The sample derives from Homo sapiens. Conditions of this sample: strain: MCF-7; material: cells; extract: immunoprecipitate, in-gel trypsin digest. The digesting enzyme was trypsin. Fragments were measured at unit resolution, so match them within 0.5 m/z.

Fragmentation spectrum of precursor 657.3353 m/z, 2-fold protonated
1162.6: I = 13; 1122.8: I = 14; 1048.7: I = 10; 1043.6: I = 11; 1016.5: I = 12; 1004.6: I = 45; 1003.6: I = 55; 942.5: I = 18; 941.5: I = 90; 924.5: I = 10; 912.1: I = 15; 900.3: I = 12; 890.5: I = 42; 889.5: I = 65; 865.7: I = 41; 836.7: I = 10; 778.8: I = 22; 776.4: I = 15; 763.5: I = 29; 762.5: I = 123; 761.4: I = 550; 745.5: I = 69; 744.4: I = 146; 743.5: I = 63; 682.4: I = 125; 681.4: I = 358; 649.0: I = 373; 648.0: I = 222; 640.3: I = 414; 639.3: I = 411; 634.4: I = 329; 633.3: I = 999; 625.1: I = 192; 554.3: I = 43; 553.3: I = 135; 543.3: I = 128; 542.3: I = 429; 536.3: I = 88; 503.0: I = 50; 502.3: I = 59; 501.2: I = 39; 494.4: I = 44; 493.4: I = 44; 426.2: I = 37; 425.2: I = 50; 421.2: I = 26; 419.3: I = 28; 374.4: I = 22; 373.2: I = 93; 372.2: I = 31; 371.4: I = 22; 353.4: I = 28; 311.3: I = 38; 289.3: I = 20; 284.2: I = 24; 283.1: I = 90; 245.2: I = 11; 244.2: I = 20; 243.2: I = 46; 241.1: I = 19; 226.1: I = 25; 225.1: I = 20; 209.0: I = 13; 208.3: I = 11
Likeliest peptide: YFNKQPYPTR
Estimated probability: 99%
Molecular formula: C62H88N16O16 | Monoisotopic mass: 1312.6564 Da | Backbone bonds with an ion: 6 of 9 | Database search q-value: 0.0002 | Protein match: Activity-dependent neuroprotector homeobox protein (ADNP, Q9H2P0) | Observed mass: 1312.656 Da | Order not fixed by the main ion series: Y1-F2, P8-R10
Peak identities: 633.3: y5; 761.4: y6; 681.4: b5; 634.4: y5 13C; 744.4: y6-NH3; 553.3: b4; 682.4: b5 13C; 762.5: y6 13C; 373.2: y3; 283.1: a2; 941.5: b7; 536.3: y4; 745.5: y6-NH3 13C; 889.5: y7; 743.5: y6-H2O; 502.3: y8++; 1003.6: y8; 425.2: b3; 554.3: b4 13C; 890.5: y7 13C; 311.3: b2; 372.2: y6-H2O++; 374.4: y3 13C; 942.5: b7 13C; 924.5: b7-NH3